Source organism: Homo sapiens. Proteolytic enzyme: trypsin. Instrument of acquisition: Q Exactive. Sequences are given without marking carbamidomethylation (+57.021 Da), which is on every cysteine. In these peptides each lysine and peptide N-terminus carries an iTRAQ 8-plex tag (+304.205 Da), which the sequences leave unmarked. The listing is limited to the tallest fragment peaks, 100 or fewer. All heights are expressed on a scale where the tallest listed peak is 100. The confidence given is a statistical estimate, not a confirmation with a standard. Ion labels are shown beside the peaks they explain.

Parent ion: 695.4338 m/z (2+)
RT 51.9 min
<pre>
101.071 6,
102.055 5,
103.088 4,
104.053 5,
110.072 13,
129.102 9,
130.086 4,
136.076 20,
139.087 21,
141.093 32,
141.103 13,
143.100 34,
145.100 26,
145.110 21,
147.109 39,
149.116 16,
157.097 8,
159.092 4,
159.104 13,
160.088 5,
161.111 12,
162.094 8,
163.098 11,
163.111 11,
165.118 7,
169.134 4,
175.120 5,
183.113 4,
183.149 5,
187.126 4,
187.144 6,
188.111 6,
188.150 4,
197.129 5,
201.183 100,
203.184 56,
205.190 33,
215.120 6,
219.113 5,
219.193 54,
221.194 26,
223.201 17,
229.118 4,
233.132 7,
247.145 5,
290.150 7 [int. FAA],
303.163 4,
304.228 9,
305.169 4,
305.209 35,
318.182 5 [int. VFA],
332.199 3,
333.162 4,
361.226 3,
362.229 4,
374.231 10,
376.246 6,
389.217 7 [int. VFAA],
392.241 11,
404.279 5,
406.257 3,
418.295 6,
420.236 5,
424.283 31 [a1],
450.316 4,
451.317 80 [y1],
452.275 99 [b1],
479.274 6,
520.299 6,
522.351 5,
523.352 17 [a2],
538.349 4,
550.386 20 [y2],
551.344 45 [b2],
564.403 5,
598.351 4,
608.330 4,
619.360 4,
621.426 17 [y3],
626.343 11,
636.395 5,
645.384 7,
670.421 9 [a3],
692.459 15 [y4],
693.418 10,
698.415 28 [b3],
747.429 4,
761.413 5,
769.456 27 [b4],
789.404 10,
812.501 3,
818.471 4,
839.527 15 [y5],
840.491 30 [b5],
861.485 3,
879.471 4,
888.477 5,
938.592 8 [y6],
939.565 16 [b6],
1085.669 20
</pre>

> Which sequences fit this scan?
{"FVFAAVK": "99%"}